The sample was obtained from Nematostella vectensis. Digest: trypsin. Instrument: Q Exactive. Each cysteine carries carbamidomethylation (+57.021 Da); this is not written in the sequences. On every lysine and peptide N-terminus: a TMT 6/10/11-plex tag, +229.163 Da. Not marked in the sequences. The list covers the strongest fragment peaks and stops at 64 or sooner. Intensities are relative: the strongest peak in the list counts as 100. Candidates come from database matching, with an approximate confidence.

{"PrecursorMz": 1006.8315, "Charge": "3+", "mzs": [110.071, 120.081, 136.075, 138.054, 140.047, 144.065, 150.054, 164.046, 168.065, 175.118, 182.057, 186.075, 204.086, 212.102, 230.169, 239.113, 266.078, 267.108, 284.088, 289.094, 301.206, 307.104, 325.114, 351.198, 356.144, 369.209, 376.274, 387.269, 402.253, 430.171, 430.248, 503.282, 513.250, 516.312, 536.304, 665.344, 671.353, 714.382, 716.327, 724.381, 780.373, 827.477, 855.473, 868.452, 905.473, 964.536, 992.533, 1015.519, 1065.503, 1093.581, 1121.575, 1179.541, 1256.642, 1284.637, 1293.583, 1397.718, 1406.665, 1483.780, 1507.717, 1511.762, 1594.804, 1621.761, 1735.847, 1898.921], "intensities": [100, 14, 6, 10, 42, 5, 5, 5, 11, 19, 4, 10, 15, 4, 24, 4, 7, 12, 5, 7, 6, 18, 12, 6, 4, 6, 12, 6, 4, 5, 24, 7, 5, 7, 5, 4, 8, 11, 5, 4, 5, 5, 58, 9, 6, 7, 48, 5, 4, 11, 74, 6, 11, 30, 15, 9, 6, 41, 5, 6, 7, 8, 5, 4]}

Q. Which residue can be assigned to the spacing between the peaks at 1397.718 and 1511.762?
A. The observed gap, 114.044, agrees with the residue mass of asparagine (N), 114.043.

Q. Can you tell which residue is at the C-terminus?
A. The residue is arginine (R).

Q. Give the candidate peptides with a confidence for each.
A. AEPGSALHEYINTINNCYPEEIVR (99%)

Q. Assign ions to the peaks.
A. imm(H) (110.071), imm(Y) (136.075), y1 (175.118), tag ion (230.169), internal HE-CO (239.113), internal HE (267.108), b1 (301.206), internal PEE (356.144), y3 (387.269), a2 (402.253), internal HEY (430.171), b2 (430.248), y4 (516.312), b5 (671.353), b6-H2O (724.381), a7 (827.477), b7 (855.473), y7 (905.473), a8 (964.536), b8 (992.533), y8 (1065.503), a9 (1093.581), b9 (1121.575), y9 (1179.541), a10 (1256.642), b10 (1284.637), y10 (1293.583), b11 (1397.718), y11 (1406.665), y12 (1507.717), b12 (1511.762), b13-H2O (1594.804), y13 (1621.761)